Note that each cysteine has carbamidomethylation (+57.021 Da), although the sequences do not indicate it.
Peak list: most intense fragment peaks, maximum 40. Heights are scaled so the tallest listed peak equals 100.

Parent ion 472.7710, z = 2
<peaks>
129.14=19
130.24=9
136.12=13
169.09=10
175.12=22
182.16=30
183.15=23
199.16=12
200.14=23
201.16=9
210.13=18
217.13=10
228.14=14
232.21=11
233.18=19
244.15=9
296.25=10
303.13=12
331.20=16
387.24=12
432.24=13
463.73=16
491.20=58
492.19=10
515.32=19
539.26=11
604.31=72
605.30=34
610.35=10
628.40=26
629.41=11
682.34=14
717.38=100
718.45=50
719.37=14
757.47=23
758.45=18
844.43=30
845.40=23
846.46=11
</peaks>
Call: QVILCVGR, confident
Mods: only the fixed ones | Chemical formula: C40H73N13O11S | Calculated monoisotopic mass: 943.5273 Da | Precursor error: +0.1 ppm | Explained intensity: 51% | Organism: Trichodesmium erythraeum | Observed mass: 943.527 Da
Matched peaks: y1 (175.12); a2 (200.14); b2-18 (210.13); b2 (228.14); y2 (232.21); y3 (331.20); prec-18^2 (463.73); y4 (491.20); y4+i (492.19); y5 (604.31); y5+i (605.30); y6 (717.38); y6+i (718.45)

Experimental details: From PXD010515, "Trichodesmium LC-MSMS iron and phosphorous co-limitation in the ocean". The specimen is from Trichodesmium erythraeum IMS101. Protease: trypsin. Spectra were acquired on Orbitrap Fusion. Expect fragment mass errors of up to 0.5 m/z.